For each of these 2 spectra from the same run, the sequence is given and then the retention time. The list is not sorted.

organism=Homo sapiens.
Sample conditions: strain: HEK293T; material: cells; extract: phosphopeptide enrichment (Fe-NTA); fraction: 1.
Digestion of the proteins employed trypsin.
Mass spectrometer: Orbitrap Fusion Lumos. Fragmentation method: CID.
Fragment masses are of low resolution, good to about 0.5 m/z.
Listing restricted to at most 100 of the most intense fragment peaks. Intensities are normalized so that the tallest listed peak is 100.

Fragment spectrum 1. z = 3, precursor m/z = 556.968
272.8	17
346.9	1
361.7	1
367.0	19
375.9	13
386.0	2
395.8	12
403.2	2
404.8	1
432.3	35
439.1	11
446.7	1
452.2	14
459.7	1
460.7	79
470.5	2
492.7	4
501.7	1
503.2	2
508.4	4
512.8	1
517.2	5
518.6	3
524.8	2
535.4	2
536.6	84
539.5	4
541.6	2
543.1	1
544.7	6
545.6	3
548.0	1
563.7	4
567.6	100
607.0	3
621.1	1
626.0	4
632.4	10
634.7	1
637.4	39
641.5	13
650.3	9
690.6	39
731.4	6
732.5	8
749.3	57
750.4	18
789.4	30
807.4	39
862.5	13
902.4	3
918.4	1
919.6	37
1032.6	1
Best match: [+229.1629]-YVASVLGLTPS[+79.9663]PR 95%
Peak labels: 375.9 -> y6 2+, 439.1 -> y3, 460.7 -> y8 2+, 567.6 -> b9 2+, 607.0 -> b10-H2O 2+, 632.4 -> b4-H2O, 637.4 -> y5, 650.3 -> b4, 690.6 -> b11-H2O 2+, 731.4 -> b5-H2O, 749.3 -> b5, 789.4 -> y7-H2O, 807.4 -> y7, 862.5 -> b6, 919.6 -> b7, 1032.6 -> b8
tR = 99.0 min

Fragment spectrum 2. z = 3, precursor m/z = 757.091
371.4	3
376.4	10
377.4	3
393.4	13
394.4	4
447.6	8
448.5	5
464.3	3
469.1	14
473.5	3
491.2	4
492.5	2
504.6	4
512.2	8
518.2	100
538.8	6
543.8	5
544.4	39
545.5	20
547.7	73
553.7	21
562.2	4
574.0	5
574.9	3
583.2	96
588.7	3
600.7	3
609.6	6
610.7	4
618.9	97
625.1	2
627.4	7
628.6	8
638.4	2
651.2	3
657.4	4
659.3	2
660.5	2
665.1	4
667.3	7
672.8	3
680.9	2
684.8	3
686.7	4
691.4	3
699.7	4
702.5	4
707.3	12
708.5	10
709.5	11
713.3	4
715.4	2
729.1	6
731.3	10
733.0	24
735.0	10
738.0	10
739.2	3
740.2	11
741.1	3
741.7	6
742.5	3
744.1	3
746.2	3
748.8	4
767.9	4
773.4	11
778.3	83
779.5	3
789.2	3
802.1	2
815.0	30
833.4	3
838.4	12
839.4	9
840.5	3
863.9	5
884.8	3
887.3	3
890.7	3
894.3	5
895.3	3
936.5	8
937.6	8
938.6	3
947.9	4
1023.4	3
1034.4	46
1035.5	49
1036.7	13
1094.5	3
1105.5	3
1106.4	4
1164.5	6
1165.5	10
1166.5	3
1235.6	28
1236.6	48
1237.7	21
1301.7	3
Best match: [+229.1629]-ISSTLYQAAAPVLT[+79.9663]PAK[+229.1629] 99%
Peak labels: 376.4 -> y1, 377.4 -> y1 isotope, 469.1 -> y6 2+ or y7-H3PO4 2+, 518.2 -> y7 2+, 544.4 -> y3, 547.7 -> b8 2+, 553.7 -> y8 2+, 583.2 -> b9 2+, 627.4 -> y4-H3PO4, 707.3 -> y4-H2O or b12-H2O 2+, 731.3 -> b5, 740.2 -> y5-H3PO4, 741.1 -> y5-H3PO4 isotope, 773.4 -> b13 2+, 815.0 -> b14-H3PO4 2+, 838.4 -> y5, 894.3 -> b6, 895.3 -> b6 isotope, 936.5 -> y7-H3PO4, 937.6 -> y6, 938.6 -> y6 isotope, 1034.4 -> y7, 1105.5 -> y8, 1164.5 -> b9, 1235.6 -> b10
tR = 100.2 min